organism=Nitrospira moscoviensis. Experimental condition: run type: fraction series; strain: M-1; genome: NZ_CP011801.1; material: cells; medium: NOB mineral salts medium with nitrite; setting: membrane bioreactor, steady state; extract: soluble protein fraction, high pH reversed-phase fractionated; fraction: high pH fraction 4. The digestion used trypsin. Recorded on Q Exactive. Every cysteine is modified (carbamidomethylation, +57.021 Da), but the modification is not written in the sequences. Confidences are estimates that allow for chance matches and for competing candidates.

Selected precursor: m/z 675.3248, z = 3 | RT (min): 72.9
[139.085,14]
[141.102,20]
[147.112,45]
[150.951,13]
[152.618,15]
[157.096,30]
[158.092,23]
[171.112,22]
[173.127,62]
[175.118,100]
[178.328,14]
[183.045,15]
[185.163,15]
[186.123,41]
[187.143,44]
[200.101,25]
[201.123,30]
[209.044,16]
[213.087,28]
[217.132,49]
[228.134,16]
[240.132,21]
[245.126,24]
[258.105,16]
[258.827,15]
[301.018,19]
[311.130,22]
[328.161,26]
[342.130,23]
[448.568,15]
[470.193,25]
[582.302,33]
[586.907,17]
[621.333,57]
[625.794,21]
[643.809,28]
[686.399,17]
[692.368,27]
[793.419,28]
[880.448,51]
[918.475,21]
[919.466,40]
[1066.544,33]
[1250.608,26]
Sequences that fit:
  TVQAQFPDEQSTAGEFLR (prob. 90%)
Monoisotopic mass: 2022.9647 Da
Error: -6.0 ppm
Share of listed intensity explained: 36%
Bond coverage: 6 of 17
Protein match: S-transferase (yqjG, A0A0K2GH94)
Taxon: Nitrospira moscoviensis
Precursor neutral mass: 2022.953 Da
Fragment ions: 175.118 y1+, 173.127 a2+, 621.333 y5+, 880.448 y8+, 201.123 b2+, 793.419 y7+, 692.368 y6+, 328.161 internal-QAQ, 158.092 y1-NH3+, 342.130 internal-PDE, 258.105 internal-AGE